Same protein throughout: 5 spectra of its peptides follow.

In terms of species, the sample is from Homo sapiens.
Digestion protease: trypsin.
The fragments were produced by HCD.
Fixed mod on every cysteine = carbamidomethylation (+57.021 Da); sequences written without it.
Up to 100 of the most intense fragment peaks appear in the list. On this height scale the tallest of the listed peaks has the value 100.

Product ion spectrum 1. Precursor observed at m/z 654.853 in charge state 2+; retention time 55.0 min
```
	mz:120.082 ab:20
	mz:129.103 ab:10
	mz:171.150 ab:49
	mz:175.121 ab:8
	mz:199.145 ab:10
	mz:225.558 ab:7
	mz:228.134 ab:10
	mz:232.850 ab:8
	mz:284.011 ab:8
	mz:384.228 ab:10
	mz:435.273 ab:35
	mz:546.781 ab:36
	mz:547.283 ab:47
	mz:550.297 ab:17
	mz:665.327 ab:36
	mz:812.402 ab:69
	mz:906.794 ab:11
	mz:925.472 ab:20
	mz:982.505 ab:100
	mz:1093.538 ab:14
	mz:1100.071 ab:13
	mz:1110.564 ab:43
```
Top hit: VVQGLFDN(deam)FLR, probability 0.99
Assignments: Imm-F (120.08); a2 (171.15); y1 (175.12); b2 (199.15); internal-VQ (228.13); b4 (384.23); y3 (435.27); y9-H2O++ (546.78); y9-H2O++ isotope (547.28); y4 (550.30); y5 (665.33); y6 (812.40); y7 (925.47); y8 (982.51); y9-NH3 (1093.54); y9 (1110.56)

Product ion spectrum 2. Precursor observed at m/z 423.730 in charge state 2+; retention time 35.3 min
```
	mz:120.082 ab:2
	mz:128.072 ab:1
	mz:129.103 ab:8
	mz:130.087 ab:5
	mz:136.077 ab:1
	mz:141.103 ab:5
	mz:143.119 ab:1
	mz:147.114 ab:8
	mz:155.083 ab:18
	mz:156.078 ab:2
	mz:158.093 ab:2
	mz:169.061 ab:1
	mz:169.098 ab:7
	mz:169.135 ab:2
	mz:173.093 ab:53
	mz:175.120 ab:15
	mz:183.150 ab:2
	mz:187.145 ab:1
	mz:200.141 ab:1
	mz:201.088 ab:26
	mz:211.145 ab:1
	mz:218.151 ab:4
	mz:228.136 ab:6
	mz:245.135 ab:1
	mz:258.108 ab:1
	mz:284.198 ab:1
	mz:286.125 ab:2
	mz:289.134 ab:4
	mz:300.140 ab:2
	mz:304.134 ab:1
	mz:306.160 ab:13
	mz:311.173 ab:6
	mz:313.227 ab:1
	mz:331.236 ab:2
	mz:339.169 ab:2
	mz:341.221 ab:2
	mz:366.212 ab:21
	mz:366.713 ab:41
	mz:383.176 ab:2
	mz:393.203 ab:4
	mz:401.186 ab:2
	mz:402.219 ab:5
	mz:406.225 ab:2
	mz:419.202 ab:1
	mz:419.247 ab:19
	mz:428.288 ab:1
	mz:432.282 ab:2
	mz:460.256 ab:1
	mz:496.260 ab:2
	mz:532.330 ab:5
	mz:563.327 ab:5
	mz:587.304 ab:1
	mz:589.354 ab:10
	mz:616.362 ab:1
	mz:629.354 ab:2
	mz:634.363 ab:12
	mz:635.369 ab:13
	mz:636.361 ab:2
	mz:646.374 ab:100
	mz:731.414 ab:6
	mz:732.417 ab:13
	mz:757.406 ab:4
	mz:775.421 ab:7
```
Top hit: AEGGLLMR, probability 0.99
Assignments: y1-NH3 (158.09); a2 (173.09); y1 (175.12); b2 (201.09); internal-GGL (228.14); internal-LM (245.14); b3 (258.11); internal-GLL (284.20); y2-NH3 (289.13); y2 (306.16); internal-GGLL (341.22); y3-NH3 (402.22); y3 (419.25); y4 (532.33); y5 (589.35); y6-NH3 (629.35); y6 (646.37); y7-H2O (757.41); y7 (775.42)

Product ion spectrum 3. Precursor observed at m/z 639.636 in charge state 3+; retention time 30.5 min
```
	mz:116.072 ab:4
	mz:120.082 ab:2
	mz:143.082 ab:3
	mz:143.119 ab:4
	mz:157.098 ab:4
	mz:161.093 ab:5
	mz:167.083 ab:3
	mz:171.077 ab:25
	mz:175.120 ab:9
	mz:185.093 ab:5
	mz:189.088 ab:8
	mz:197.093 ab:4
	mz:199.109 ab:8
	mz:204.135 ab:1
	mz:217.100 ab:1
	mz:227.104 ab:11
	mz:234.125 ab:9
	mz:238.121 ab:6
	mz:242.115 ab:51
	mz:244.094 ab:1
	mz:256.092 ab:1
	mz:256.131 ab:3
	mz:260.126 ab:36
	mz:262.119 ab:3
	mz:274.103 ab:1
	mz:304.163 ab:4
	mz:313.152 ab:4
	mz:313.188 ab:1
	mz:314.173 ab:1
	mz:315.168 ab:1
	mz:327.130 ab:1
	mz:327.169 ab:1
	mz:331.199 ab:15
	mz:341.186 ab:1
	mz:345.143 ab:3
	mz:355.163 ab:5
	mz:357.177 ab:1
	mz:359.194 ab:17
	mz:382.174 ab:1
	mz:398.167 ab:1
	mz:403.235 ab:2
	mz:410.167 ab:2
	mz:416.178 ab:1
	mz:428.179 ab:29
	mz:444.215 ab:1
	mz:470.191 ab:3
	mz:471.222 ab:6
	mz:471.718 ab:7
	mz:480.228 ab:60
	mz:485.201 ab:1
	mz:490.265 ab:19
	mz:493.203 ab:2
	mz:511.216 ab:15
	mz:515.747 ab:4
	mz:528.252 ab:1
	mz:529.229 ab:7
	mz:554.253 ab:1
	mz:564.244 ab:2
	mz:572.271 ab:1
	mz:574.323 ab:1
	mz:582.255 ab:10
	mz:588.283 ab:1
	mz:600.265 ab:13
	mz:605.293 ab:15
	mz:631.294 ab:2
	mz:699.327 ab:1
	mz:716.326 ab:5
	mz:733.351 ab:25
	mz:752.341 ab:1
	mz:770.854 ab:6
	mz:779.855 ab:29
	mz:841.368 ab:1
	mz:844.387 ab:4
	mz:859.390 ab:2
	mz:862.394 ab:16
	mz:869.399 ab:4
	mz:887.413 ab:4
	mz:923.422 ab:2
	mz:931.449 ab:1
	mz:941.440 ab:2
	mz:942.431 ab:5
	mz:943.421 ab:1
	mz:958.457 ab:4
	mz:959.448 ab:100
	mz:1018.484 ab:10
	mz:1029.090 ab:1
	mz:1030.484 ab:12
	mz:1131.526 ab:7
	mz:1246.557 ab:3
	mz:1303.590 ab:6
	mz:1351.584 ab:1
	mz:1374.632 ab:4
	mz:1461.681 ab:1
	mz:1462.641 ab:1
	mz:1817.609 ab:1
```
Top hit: STAVPSAGDTAPEQDSVER, probability 0.99
Assignments: internal-PS-CO (157.10); a2 (161.09); internal-PS-H2O (167.08); b2-H2O (171.08); y1 (175.12); internal-PS (185.09); b2 (189.09); internal-PE-CO (199.11); internal-PE (227.10); internal-PSA-H2O (238.12); b3-H2O (242.12); internal-QD (244.09); internal-GDT-H2O (256.09); internal-PSA (256.13); b3 (260.13); internal-GDT (274.10); y2 (304.16); internal-PSAG (313.15); a4 (331.20); b4-H2O (341.19); internal-AGDT (345.14); internal-PEQ (355.16); b4 (359.19); y3 (403.24); internal-PSAGD (428.18); internal-PEQD (470.19); y8-H2O++ (471.22); y8-NH3++ (471.72); y8++ (480.23); y4 (490.27); y9++ (515.75); internal-PSAGDT (529.23); y5 (605.29); y6-NH3 (716.33); y6 (733.35); y15-H2O++ (770.85); y15++ (779.86); y7-H2O (844.39); y7 (862.39); b10-H2O (869.40); b10 (887.41); y8-H2O (941.44); y8-NH3 (942.43); b11 (958.46); y8 (959.45); y9 (1030.48); y10 (1131.53); y11 (1246.56); y12 (1303.59); y13 (1374.63)

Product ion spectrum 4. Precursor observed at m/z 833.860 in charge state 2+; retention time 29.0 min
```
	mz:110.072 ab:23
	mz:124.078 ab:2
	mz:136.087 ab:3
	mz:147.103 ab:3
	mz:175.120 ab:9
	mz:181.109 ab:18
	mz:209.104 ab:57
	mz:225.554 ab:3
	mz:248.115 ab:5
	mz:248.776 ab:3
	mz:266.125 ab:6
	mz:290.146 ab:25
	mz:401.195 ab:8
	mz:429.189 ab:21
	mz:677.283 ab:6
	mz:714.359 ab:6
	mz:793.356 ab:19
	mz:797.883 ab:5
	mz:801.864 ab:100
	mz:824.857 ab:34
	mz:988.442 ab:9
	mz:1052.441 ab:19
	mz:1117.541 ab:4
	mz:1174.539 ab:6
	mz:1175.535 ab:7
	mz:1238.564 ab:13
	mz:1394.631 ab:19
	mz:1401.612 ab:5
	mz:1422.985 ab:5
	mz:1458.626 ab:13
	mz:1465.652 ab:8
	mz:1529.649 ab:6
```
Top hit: HAGYSVVEM(ox)NASDDR, probability 0.99
Assignments: Imm-H (110.07); y1 (175.12); a2 (181.11); b2 (209.10); b3-H2O (248.12); b3 (266.13); y2 (290.15); a4 (401.20); b4 (429.19); y6 (677.28); b7 (714.36); prec-CH4SO++ (801.86); prec-H2O++ (824.86); y9-CH4SO (988.44); y9 (1052.44); y11-CH4SO (1174.54); b11 (1175.54); y13-CH4SO (1394.63); y12 (1401.61); y13 (1458.63); y14-CH4SO (1465.65); y14 (1529.65)

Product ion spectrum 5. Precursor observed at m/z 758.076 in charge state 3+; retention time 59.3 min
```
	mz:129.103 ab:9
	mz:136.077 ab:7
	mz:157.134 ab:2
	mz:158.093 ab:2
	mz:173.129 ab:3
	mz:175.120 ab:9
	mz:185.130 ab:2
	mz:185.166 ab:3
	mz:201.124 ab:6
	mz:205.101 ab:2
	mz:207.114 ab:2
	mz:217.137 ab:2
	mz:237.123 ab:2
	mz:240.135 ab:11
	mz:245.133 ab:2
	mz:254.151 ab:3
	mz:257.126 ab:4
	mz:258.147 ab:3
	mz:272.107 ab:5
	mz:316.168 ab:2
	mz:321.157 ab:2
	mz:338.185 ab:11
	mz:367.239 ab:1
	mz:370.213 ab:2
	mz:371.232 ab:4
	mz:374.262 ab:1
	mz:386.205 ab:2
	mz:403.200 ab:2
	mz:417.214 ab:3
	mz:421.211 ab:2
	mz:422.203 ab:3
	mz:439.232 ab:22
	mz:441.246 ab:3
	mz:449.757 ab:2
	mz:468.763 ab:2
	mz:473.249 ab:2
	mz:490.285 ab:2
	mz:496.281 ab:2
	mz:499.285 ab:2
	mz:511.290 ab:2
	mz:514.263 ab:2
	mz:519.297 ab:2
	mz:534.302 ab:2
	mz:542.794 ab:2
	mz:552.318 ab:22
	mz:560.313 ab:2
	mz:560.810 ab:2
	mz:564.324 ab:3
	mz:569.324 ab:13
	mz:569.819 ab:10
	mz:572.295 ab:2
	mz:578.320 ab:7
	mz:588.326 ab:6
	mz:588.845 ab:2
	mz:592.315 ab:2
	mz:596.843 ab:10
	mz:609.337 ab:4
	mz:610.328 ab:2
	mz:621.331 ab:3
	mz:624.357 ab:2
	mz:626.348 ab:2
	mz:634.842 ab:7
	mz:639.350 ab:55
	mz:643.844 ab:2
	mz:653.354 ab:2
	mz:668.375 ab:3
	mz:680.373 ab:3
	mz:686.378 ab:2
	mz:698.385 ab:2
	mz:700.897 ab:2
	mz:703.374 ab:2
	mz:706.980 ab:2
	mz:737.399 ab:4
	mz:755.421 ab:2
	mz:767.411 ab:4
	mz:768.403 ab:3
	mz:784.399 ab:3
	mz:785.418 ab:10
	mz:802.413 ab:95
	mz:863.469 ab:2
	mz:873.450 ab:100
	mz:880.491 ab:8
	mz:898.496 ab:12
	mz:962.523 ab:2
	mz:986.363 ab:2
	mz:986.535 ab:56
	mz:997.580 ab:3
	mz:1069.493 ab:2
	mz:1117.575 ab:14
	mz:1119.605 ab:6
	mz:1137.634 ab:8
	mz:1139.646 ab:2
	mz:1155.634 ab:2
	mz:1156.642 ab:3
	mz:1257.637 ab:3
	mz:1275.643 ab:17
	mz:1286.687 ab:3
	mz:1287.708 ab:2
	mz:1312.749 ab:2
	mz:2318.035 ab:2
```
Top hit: EKQQLASLVGTMLAYSLTYR, probability 0.99
Assignments: Imm-Y (136.08); internal-LA-CO (157.13); y1-NH3 (158.09); internal-SL-CO (173.13); y1 (175.12); internal-LA (185.13); internal-SL (201.12); internal-ML-CO (217.14); b2-H2O (240.14); internal-ML (245.13); internal-QQ (257.13); b2 (258.15); internal-MLA (316.17); y2-NH3 (321.16); y2 (338.19); internal-QQL (370.21); internal-ASLV (371.23); b3 (386.21); internal-GTML (403.20); y3-NH3 (422.20); y3 (439.23); b8-NH3++ (441.25); b8++ (449.76); b9-H2O++ (490.29); b9++ (499.29); b4 (514.26); y4-H2O (534.30); y4 (552.32); b11-H2O++ (569.32); b11++ (578.32); b5-H2O (609.34); b5-NH3 (610.33); y5-H2O (621.33); b12-H2O++ (634.84); y5 (639.35); b12++ (643.84); b6-H2O (680.37); b6 (698.39); b7-H2O (767.41); y6-H2O (784.40); b7 (785.42); y6 (802.41); y7 (873.45); b8-H2O (880.49); b8 (898.50); y8 (986.54); b9 (997.58); y9 (1117.58); b11-H2O (1137.63); b11 (1155.63); b11 isotope (1156.64); y11-H2O (1257.64); y11 (1275.64); b12 (1286.69)

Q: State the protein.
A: Chromosome transmission fidelity protein 18 homolog (CHTF18, Q8WVB6).

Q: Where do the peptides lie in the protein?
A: HAGYSVVEMNASDDR (390-404), AEGGLLMR (477-484), VVQGLFDNFLR (648-658), EKQQLASLVGTMLAYSLTYR (785-804), STAVPSAGDTAPEQDSVER (924-942).

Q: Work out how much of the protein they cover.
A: Coverage: 73 of 975 residues, 7%.